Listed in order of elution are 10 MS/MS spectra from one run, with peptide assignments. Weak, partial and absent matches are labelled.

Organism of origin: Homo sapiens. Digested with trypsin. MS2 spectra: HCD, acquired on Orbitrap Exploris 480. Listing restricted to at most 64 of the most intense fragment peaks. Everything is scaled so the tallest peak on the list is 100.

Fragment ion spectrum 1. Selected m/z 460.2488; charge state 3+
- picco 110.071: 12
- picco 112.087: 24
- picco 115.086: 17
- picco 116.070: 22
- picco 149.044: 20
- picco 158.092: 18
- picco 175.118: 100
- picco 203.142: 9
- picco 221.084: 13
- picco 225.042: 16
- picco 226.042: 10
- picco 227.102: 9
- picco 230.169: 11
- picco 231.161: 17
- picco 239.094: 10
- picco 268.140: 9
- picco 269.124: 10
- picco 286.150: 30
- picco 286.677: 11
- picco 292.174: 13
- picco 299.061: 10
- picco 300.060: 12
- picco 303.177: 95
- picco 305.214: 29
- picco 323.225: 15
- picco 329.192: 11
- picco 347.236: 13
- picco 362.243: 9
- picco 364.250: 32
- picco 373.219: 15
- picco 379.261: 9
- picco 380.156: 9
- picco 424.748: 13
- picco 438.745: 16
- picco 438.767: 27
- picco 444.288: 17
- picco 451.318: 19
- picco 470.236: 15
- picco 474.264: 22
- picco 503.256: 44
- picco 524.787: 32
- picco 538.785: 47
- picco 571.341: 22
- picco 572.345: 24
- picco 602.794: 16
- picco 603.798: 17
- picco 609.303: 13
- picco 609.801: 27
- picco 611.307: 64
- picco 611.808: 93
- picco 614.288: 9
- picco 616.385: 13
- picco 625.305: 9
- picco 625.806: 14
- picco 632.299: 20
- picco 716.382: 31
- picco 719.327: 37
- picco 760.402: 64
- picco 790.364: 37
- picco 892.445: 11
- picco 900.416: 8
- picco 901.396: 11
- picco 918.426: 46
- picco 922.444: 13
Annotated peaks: 175.118 y1 +R | 303.177 y2 +Q | 503.256 y4 +AQ(+0.98) | 632.299 y5 +E | 719.327 y6 +S | 790.364 y7 +A | 918.426 y8 +Q | 231.161 b1 2+ +(+304.21)-R | 438.745 b5 2+ | 474.264 b6 2+ +A | 538.785 b7 2+ +Q(+0.98) | 158.092 y1-NH3 | 286.150 y2-NH3 | 614.288 y5-H2O | 900.416 y8-H2O | 901.396 y8-NH3 | 572.345 b2-NH3 | 286.677 b2-NH3 2+ | 112.087 imm. R-NH3 | 305.214 tag ion
Sequence: (+304.21)-RQASEAQ(+0.98)QR
Posterior probability: 0.99

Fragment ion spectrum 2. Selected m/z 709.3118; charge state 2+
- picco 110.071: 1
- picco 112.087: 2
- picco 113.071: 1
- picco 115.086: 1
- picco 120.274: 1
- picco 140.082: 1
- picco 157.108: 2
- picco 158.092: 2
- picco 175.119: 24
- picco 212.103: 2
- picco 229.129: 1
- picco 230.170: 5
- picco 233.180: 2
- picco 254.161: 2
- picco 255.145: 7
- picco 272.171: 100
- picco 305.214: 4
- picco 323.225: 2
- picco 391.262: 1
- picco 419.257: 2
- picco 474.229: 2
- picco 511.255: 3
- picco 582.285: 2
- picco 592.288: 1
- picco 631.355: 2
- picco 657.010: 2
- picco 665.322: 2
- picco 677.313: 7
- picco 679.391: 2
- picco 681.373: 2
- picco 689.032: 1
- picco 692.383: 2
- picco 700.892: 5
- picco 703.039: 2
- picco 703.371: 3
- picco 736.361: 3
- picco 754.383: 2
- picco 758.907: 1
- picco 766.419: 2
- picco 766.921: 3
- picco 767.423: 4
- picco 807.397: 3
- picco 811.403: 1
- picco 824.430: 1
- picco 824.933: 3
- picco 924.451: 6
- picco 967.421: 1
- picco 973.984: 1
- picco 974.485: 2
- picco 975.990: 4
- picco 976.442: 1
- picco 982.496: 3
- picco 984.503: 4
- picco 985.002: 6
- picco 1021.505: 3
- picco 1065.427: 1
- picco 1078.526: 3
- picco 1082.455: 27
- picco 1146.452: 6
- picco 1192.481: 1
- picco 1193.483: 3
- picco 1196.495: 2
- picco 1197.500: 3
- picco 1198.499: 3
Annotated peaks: 175.119 y1 +R | 272.171 y2 +P | 419.257 b1 +(+304.21)-N | 582.285 b2 +M(+31.99) | 1146.452 b7 | 157.108 y1-H2O | 158.092 y1-NH3 | 254.161 y2-H2O | 255.145 y2-NH3 | 665.322 b3-CH4SO | 736.361 b4-CH4SO | 807.397 b5-CH4SO | 967.421 b6-CH4SO | 1082.455 b7-CH4SO | 391.262 a1 | 677.313 parent-CH4SO 2+ | 112.087 imm. R-NH3 | 305.214 tag ion
Sequence: (+304.21)-NM(+31.99)M(+15.99)AAC(+57.02)DPR
Posterior probability: 0.90

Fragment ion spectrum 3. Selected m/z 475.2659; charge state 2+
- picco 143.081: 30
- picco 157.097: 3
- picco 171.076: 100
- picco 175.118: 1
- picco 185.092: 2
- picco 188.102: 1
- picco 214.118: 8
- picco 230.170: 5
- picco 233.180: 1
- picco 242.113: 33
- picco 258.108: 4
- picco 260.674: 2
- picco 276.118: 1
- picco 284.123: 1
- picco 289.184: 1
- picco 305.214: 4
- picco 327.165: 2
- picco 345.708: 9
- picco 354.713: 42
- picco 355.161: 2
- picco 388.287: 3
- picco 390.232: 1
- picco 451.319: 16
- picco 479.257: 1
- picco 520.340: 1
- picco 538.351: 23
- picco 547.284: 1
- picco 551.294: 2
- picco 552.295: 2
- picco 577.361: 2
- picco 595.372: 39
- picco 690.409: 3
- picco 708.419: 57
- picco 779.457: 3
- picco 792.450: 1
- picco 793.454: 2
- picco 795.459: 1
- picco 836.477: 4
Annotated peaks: 451.319 y1 +K(+304.21) | 538.351 y2 +S | 795.459 y5 +DAA | 520.340 y2-H2O | 242.113 a3 | 305.214 tag ion
Sequence: GPDAASK(+304.21)
Posterior probability: 0.55
Alternatives: something unlisted - 0.45

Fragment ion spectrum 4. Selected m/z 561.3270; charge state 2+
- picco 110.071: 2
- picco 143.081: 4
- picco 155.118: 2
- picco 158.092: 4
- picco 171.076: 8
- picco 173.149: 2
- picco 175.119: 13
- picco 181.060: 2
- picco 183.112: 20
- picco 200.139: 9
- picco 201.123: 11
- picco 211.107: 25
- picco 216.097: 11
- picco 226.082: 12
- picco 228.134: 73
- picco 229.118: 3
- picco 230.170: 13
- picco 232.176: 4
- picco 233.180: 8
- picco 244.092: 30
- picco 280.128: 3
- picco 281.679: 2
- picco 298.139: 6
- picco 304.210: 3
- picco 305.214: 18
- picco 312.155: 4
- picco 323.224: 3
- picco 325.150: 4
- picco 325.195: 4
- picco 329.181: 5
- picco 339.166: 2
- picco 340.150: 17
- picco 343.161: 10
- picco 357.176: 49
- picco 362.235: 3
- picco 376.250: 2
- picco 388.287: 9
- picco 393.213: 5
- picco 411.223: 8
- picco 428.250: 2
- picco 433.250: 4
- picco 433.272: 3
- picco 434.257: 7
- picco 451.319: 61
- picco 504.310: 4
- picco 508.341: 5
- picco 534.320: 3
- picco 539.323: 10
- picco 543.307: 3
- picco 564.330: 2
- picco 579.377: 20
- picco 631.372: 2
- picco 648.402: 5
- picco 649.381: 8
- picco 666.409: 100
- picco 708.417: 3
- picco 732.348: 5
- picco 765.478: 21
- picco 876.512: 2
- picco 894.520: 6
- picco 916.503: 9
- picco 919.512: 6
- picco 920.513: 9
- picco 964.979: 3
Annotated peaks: 451.319 y1 +K(+304.21) | 579.377 y2 +Q | 666.409 y3 +S | 765.478 y4 +V | 894.520 y5 +E | 228.134 b2 +LN | 357.176 b3 +E | 648.402 y3-H2O | 649.381 y3-NH3 | 876.512 y5-H2O | 211.107 b2-NH3 | 339.166 b3-H2O | 340.150 b3-NH3 | 200.139 a2 | 329.181 a3 | 201.123 internal EV-CO | 216.097 internal SQ | 226.082 internal NE-H2O | 229.118 internal EV | 244.092 internal NE | 325.150 internal NEV-H2O | 343.161 internal NEV | 305.214 tag ion
Sequence: LNEVSQK(+304.21)
Posterior probability: 0.99

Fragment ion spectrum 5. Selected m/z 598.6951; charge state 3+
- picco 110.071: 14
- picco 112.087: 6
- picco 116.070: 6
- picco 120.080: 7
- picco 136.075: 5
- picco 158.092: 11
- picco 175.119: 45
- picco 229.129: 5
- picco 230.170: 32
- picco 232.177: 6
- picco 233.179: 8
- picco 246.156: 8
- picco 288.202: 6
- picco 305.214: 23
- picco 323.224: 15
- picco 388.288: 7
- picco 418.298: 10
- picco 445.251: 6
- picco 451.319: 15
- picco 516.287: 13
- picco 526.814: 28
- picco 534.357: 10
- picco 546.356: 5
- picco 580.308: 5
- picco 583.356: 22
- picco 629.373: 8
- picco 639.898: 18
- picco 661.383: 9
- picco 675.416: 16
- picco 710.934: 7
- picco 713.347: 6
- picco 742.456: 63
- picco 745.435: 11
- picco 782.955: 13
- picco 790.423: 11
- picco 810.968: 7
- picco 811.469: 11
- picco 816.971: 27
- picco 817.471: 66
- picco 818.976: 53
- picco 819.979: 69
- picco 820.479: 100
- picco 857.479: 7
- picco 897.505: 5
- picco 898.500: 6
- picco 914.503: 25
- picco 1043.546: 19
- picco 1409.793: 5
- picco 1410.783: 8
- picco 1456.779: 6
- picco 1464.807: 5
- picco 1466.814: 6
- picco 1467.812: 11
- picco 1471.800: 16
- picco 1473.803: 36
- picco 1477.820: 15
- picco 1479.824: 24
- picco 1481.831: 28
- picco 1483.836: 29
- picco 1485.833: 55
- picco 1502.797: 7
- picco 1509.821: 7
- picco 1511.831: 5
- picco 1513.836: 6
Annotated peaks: 175.119 y1 +R | 246.156 y2 +A | 445.251 y4 +AQ | 516.287 y5 +A | 629.373 y6 +I | 742.456 y7 +L | 857.479 y8 +D | 914.503 y9 +G | 526.814 b4 2+ | 583.356 b5 2+ +L | 639.898 b6 2+ +I | 675.416 b7 2+ +A | 710.934 b8 2+ +A | 158.092 y1-NH3 | 229.129 y2-NH3 | 112.087 imm. R-NH3 | 305.214 tag ion
Sequence: (+304.21)-K(+304.21)E(+14.02)GDLIAAQAR
Posterior probability: 0.90

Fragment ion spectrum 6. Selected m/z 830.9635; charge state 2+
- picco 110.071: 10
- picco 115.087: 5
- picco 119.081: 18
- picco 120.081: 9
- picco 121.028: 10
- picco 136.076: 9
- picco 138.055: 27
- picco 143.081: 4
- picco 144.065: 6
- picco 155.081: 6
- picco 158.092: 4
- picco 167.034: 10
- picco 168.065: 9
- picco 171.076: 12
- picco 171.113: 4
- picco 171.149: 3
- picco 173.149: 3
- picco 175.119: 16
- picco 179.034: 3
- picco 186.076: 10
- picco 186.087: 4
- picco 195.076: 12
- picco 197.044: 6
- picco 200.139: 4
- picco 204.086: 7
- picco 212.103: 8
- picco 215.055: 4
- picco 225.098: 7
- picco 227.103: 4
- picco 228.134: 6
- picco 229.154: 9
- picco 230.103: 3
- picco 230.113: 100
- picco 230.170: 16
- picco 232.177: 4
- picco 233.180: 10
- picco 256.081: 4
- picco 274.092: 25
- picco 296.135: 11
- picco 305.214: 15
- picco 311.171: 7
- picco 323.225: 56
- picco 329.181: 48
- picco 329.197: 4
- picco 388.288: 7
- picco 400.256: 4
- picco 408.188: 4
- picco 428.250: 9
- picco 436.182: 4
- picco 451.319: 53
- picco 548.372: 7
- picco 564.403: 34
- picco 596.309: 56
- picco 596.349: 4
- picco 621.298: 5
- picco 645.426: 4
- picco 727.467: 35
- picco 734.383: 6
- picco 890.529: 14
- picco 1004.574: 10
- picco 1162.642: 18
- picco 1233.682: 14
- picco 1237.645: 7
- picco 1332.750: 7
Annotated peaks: 451.319 y1 +K(+304.21) | 564.403 y2 +I | 727.467 y3 +Y | 890.529 y4 +Y | 1004.574 y5 +N | 1162.642 y7 +GT | 1233.682 y8 +A | 1332.750 y9 +V | 230.113 b2 +TQ | 329.181 b3 +V | 428.250 b4 +V | 212.103 b2-H2O | 311.171 b3-H2O | 400.256 a4 | 171.113 internal VA | 200.139 internal QV-CO | 228.134 internal QV | 436.182 internal GTNY | 136.076 imm. Y | 305.214 tag ion
Sequence: TQVVAGTNYYIK(+304.21)
Posterior probability: 0.99

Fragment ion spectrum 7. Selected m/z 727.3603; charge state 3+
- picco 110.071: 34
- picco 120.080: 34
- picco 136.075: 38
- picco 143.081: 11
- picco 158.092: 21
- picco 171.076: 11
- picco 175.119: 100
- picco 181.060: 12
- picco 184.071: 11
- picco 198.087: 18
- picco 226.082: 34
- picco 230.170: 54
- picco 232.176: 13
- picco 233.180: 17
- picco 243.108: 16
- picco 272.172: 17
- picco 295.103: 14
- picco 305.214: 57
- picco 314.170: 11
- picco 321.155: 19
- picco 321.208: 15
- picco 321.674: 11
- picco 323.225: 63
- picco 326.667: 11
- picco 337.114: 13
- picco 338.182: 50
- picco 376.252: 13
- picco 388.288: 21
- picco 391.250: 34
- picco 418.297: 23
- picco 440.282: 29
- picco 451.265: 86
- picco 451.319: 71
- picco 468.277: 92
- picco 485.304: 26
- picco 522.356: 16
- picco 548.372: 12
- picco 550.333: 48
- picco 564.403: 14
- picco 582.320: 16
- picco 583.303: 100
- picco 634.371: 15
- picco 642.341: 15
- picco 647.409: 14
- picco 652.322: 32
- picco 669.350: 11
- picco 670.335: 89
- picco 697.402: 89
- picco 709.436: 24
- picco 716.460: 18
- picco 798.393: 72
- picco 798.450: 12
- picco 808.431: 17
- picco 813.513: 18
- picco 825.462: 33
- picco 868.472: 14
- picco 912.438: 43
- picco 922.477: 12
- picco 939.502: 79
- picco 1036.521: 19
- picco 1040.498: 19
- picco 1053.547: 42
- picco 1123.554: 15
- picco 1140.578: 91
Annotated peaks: 175.119 y1 +R | 338.182 y2 +Y | 451.265 y3 +L | 550.333 y4 +V | 697.402 y5 +F | 825.462 y6 +Q | 939.502 y7 +N | 1053.547 y8 +N | 1140.578 y9 +S | 468.277 b1 +(+304.21)-Y | 583.303 b2 +N(+0.98) | 670.335 b3 +S | 798.393 b4 +Q | 912.438 b5 +N | 1040.498 b6 +Q | 158.092 y1-NH3 | 321.155 y2-NH3 | 808.431 y6-NH3 | 922.477 y7-NH3 | 1036.521 y8-NH3 | 1123.554 y9-NH3 | 652.322 b3-H2O | 440.282 a1 | 642.341 a3 | 243.108 internal QN | 120.080 imm. F | 136.075 imm. Y | 305.214 tag ion
Sequence: (+304.21)-YN(+0.98)SQNQSNNQFVLYR
Posterior probability: 0.95

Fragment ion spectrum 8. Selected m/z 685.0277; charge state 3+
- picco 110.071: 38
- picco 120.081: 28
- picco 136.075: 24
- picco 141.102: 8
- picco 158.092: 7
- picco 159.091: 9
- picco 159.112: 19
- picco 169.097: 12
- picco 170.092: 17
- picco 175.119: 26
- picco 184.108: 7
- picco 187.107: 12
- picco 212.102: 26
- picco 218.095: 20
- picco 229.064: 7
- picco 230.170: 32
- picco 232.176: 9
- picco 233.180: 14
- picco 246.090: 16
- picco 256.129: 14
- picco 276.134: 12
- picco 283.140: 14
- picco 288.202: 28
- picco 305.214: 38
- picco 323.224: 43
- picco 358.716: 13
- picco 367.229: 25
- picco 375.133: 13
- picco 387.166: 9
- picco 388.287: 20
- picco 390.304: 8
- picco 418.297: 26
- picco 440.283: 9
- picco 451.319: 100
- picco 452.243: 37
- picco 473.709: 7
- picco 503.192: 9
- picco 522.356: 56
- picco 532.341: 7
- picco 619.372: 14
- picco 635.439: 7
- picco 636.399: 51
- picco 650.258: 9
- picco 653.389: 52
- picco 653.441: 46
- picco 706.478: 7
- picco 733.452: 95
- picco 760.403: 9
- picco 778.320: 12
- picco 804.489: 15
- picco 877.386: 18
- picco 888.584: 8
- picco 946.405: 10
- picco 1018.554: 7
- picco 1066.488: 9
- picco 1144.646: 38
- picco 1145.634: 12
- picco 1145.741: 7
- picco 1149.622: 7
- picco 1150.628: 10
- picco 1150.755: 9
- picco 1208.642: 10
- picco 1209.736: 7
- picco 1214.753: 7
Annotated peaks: 451.319 y1 +K(+304.21) | 522.356 y2 +A | 636.399 y3 +N | 733.452 y4 +P | 367.229 y4 2+ | 804.489 y5 +A | 246.090 b2 +NM | 375.133 b3 +E | 503.192 b4 +Q | 650.258 b5 +F | 778.320 b6 +Q | 877.386 b7 +V | 619.372 y3-NH3 | 358.716 y4-NH3 2+ | 229.064 b2-NH3 | 946.405 b8-H2O | 218.095 a2 | 283.140 internal APN | 120.081 imm. F | 305.214 tag ion
Sequence: NMEQFQVSVSVAPNAK(+304.21)
Posterior probability: 0.99

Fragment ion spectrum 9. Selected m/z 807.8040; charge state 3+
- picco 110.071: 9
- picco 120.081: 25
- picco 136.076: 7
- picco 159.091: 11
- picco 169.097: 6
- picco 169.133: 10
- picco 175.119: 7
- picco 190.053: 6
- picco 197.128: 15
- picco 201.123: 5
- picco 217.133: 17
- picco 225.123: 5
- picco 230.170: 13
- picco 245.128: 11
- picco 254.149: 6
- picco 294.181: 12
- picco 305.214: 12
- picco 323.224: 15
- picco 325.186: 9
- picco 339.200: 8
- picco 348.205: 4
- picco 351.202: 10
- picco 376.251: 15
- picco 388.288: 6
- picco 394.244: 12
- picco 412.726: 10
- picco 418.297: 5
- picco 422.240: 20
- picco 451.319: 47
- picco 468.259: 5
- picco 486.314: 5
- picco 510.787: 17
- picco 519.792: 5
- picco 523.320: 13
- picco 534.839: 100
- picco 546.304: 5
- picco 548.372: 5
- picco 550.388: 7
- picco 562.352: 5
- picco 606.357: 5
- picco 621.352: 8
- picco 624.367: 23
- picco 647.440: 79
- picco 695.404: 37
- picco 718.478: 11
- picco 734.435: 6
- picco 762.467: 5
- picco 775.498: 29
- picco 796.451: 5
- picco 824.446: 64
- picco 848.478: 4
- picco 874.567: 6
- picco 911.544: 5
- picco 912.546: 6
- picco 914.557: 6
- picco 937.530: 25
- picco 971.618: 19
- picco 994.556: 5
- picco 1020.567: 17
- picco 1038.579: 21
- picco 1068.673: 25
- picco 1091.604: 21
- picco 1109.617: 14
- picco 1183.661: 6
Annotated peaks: 451.319 y1 +K(+304.21) | 550.388 y2 +V | 647.440 y3 +P | 718.478 y4 +A | 775.498 y5 +G | 874.567 y6 +V | 971.618 y7 +P | 486.314 y7 2+ | 1068.673 y8 +P | 534.839 y8 2+ | 376.251 b1 +(+304.21)-A | 523.320 b2 +F | 624.367 b3 +T | 695.404 b4 +A | 824.446 b5 +E | 937.530 b6 +L | 1038.579 b7 +T | 1109.617 b8 +A | 734.435 y12-NH3 2+ | 606.357 b3-H2O | 1020.567 b7-H2O | 1091.604 b8-H2O | 796.451 a5 | 169.097 internal AP | 169.133 internal PV-CO | 197.128 internal PV | 217.133 internal PF-CO | 245.128 internal PF | 254.149 internal PVG | 294.181 internal PPV | 325.186 internal PVGA | 351.202 internal PPVG | 422.240 internal PPVGA | 120.081 imm. F | 305.214 tag ion
Sequence: (+304.21)-AFTAELTAPFPPVGAPVK(+304.21)
Posterior probability: 0.99

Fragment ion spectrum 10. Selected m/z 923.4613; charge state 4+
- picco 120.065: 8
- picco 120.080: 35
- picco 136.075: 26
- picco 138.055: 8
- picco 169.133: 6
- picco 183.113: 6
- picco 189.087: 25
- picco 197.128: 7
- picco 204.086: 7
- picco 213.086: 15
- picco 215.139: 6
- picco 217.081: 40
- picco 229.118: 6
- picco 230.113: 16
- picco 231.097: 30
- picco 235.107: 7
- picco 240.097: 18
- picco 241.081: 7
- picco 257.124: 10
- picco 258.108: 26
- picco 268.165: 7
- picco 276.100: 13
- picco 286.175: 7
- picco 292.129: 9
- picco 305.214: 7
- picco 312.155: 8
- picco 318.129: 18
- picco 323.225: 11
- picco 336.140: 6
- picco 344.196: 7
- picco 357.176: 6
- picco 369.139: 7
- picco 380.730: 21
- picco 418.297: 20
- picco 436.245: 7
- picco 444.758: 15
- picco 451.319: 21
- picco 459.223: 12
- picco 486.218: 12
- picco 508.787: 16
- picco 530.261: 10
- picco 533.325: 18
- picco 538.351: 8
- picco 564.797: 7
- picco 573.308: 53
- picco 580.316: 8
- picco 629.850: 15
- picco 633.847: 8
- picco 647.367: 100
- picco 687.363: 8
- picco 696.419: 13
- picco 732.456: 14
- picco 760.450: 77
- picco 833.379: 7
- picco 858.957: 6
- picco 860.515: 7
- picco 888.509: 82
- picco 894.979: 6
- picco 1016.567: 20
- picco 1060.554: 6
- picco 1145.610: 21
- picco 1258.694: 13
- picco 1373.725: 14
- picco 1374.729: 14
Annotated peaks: 120.065 y1 +T | 336.140 y3 +SE | 418.297 b1 +(+304.21)-L | 533.325 b2 +D | 647.367 b3 +N | 760.450 b4 +L | 888.509 b5 +Q | 1016.567 b6 +Q | 1145.610 b7 +E | 1258.694 b8 +I | 1373.725 b9 +D | 231.097 y2-H2O | 318.129 y3-H2O | 732.456 a4 | 860.515 a5 | 189.087 internal SE-CO | 197.128 internal LT-H2O | 215.139 internal LT | 217.081 internal SE | 229.118 internal ID | 230.113 internal QT | 240.097 internal QE-H2O | 257.124 internal QQ | 258.108 internal QE | 268.165 internal LTA-H2O | 276.100 internal QM(+15.99) | 286.175 internal LTA | 292.129 internal YQ | 486.218 internal QEID | 120.080 imm. F | 136.075 imm. Y | 305.214 tag ion | 1374.729 b9 iso1
Sequence: (+304.21)-LDNLQQEIDFLTALYQAELSQM(+15.99)QTQISET
Posterior probability: 0.90